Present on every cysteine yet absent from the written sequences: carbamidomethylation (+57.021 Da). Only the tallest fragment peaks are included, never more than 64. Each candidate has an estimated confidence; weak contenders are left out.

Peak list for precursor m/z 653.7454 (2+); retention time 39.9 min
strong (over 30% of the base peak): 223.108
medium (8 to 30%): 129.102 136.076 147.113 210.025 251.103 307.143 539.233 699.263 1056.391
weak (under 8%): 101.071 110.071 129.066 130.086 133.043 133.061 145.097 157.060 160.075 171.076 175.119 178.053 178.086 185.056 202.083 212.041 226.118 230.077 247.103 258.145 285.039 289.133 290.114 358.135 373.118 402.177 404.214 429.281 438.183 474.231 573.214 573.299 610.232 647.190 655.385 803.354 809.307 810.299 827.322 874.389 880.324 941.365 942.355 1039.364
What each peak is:
  147.113 y1+ +K
  307.143 y2+ +C
  438.183 y3+ +M
  539.233 y4+ +T
  699.263 y5+ +C
  827.322 y6+ +Q
  941.365 y7+ +N
  1056.391 y8+ +N[Deamidated]
  610.232 y9++ +Y
  251.103 b2+ +SY
  129.102 y1-H2O+
  130.086 y1-NH3+
  289.133 y2-H2O+
  290.114 y2-NH3+
  809.307 y6-H2O+
  810.299 y6-NH3+
  1039.364 y8-NH3+
  223.108 a2+
  202.083 internal N[Deamidated]N-CO
  230.077 internal N[Deamidated]N
  358.135 internal N[Deamidated]NQ
  101.071 imm(Q)
  133.043 imm(C(cam))
  136.076 imm(Y)
Interpretation: SYN[Deamidated]NQCTMCK
Confidence in the match: 50%
Lower-ranked matches: SYNN[Deamidated]QCTMCK (45%)
From protein: Serine protease inhibitor Kazal-type 5 (SPINK5, Q9NQ38)

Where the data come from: Sample source (organism): Homo sapiens. The digest was prepared with trypsin. How were the ions fragmented? By HCD.